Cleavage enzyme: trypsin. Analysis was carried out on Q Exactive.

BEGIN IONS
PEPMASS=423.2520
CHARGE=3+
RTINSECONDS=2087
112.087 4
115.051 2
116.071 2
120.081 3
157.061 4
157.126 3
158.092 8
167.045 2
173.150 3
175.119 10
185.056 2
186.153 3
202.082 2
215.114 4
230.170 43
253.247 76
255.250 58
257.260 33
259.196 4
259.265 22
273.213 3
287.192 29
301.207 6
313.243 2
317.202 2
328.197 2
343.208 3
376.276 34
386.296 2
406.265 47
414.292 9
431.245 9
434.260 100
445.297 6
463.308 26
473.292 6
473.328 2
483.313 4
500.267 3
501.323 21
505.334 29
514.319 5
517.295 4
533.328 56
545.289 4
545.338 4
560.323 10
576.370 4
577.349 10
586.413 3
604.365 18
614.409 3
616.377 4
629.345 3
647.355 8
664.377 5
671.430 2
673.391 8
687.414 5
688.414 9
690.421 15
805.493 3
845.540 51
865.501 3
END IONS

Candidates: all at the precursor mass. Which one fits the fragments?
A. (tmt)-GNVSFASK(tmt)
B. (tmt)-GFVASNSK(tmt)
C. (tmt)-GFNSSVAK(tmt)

(tmt)-GFVASNSK(tmt), option B. Matched b and y ions stand at 4 for A, 8 for B and 3 for C.

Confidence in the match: very strong, 99%
Peaks accounted for:
376.276,y1
463.308,y2
577.349,y3
664.377,y4
287.192,b1
434.260,b2
533.328,b3
604.365,b4
445.297,y2-H2O
560.323,y3-NH3
647.355,y4-NH3
673.391,b5-H2O
259.196,a1
406.265,a2
505.334,a3
576.370,a4
202.082,SN internal
120.081,Imm-F
230.170,cleaved tag